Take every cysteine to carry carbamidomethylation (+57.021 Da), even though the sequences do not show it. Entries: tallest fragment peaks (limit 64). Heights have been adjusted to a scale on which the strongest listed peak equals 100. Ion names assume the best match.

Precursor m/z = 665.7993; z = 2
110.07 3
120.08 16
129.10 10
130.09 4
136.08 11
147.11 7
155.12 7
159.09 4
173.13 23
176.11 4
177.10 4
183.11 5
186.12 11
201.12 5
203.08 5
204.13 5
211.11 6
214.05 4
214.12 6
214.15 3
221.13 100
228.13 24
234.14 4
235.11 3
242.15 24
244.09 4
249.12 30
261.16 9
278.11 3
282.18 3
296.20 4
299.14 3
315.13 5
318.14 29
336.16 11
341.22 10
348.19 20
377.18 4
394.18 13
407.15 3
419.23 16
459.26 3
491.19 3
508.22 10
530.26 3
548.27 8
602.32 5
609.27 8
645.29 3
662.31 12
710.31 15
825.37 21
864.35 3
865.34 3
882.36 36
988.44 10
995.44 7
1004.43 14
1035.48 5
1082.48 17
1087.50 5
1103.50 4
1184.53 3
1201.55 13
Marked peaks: 120.08 imm F | 129.10 y1-H2O | 130.09 y1-NH3 | 147.11 y1 | 173.13 int. SI-CO | 183.11 int. SI-H2O | 201.12 int. SI | 221.13 a2 | 234.14 y2 | 235.11 int. FS | 249.12 b2 | 318.14 b3-H2O | 336.16 b3 | 394.18 y3 | 491.19 y4-NH3 | 508.22 y4 | 609.27 y5 | 710.31 y6 | 864.35 y8-H2O | 865.34 y8-NH3 | 882.36 y8 | 995.44 y9 | 1082.48 y10
First choice: TFSIGDTTNCSK
Estimated probability: 0.99
Close rivals: none
Modified residues: only the fixed ones | Calculated monoisotopic mass: 1329.5871 Da | Share of listed intensity explained: 54% | Taxon: Spodoptera frugiperda | Cleavage: one end was not made by the enzyme

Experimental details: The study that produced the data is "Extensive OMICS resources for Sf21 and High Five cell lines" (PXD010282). Species in the dataset: Spodoptera frugiperda and Trichoplusia ni. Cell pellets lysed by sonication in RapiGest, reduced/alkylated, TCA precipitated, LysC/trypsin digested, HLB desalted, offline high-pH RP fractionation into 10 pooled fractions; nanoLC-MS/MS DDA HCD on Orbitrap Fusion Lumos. Sample details: strain: Sf21; material: cells; extract: tryptic peptides, high pH reversed-phase prefractionated; method: MaxQuant Andromeda peak list, HCD FTMS. The digestion used trypsin. Note that fragments of known charge are reported as if singly charged.